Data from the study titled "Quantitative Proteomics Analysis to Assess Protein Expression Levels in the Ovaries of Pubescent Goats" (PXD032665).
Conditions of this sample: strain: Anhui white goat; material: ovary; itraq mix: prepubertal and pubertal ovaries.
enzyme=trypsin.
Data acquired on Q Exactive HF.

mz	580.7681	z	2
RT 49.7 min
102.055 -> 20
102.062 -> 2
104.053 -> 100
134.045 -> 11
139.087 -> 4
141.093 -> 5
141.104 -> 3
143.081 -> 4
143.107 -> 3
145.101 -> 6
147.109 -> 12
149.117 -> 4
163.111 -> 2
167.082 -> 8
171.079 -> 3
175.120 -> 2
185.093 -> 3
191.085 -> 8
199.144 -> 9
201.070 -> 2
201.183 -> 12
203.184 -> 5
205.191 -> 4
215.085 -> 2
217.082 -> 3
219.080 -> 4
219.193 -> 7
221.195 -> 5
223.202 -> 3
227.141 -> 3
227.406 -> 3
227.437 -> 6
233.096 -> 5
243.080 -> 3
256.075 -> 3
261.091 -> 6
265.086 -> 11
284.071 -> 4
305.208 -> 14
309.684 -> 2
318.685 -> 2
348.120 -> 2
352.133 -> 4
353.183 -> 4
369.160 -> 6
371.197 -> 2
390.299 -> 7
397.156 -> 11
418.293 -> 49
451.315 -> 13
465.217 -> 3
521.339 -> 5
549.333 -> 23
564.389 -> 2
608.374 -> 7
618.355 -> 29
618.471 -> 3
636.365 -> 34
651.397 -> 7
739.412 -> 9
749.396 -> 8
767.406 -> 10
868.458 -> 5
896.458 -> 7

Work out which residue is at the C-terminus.
The residue is aspartate (D).

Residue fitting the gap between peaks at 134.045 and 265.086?
For a gap of 131.041, the match is methionine (M), with residue mass 131.040.

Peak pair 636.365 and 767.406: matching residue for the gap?
The distance between the peaks is 131.041, which fits the residue mass of methionine (M), 131.040.

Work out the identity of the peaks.
y1+ +D: 134.045
y2+ +M: 265.086
b1+ +(+304.21)-L: 418.293
b2+ +M: 549.333
b3+ +S: 636.365
b4+ +M: 767.406
b5+ +E: 896.458
b3-H2O+: 618.355
b4-H2O+: 749.396
a1+: 390.299
a2+: 521.339
a3+: 608.374
a4+: 739.412
a5+: 868.458
internal-MS-CO: 191.085
internal-MS-H2O: 201.070
internal-MS: 219.080
internal-ME-CO: 233.096
internal-ME-H2O: 243.080
internal-ME: 261.091
internal-SME: 348.120
immonium E: 102.055
immonium M: 104.053

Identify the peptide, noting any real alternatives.
(+304.21)-LMSMEMD (prob. 98%)

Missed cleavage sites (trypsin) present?
No, none.

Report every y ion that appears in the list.
y1 and y2.